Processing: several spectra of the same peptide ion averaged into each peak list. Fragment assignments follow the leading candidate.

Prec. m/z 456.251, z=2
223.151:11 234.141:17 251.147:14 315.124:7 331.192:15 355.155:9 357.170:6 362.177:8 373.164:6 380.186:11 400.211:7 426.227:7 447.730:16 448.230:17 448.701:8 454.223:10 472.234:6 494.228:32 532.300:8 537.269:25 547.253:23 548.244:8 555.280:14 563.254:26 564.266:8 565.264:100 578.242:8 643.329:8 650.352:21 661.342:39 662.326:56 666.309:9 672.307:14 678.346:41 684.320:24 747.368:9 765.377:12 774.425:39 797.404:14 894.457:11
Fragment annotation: {"234.14": "y2", "532.30": "y5", "661.34": "y6", "774.43": "y7", "251.15": "b2", "380.19": "b3", "494.23": "b4", "565.26": "b5", "678.35": "b6", "765.38": "b7", "643.33": "y6-18", "362.18": "b3-18", "547.25": "b5-18", "548.24": "b5-17", "747.37": "b7-18", "223.15": "a2", "537.27": "a5", "650.35": "a6", "447.73": "prec-17(2+)", "315.12": "ENA internal", "357.17": "LEN internal", "448.23": "prec-17(2+) iso1"}
Proposed peptide: HLENAISK
Assignment confidence: 99%
Modified residues: none | Cleavages seen: 7 of 7 | Order not fixed by the main ion series: none

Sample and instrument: organism=Zea mays. The experiment used CID for fragmentation.